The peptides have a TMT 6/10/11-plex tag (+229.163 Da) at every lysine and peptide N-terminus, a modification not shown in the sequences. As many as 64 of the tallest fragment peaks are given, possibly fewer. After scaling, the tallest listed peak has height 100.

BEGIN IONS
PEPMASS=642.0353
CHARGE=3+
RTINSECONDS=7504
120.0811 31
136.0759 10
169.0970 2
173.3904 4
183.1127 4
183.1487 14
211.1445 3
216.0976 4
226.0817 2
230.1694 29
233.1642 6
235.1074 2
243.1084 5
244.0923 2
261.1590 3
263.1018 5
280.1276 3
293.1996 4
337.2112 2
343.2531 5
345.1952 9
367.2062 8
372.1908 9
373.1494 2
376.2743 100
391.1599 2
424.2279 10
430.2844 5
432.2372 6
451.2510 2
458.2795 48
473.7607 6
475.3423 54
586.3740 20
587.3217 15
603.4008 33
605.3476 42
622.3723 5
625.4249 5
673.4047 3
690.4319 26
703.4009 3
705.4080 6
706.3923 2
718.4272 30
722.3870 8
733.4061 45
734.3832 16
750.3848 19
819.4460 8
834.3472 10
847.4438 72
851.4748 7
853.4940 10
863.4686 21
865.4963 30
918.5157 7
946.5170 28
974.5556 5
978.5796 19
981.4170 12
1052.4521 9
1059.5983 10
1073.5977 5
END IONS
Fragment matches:
376.2743	y1
847.4438	b5
475.3423	y2
458.2795	b2
733.4061	b4
605.3476	b3
603.4008	y3
120.0811	F immonium
718.4272	y4
865.4963	y5
230.1694	whole tag
946.5170	b6
586.3740	y3-NH3
978.5796	y6
1059.5983	b7
345.1952	b1
918.5157	a6
233.1642	internal IF-CO
705.4080	a4
430.2844	a2
243.1084	internal QN
263.1018	internal FD
216.0976	internal DQ-CO
261.1590	internal IF
391.1599	internal FDQ
244.0923	internal DQ
235.1074	internal FD-CO
Candidate sequences: {"DIFQNVLFDQVK": "99%"}
Mods: only the fixed ones | Elemental formula: C84[13C]8H144N18[15N]2O24 | Error: -1.6 ppm | Share of listed intensity explained: 69% | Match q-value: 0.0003 | From protein: Fatty acyl-CoA reductase (Dmel\CG1441, Q7K3T3) | Neutral mass: 1923.084 Da | Residues whose order the peaks leave open: none

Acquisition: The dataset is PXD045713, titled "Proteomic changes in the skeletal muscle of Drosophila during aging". The origin of the sample is Drosophila melanogaster. The sample: run type: fraction series; strain: w1118; material: thorax (skeletal muscle), male; mixed conditions: age 1 week and 8 weeks; fraction: 4. The protease used was trypsin. Tandem mass spectra were obtained on Orbitrap Fusion by means of HCD fragmentation.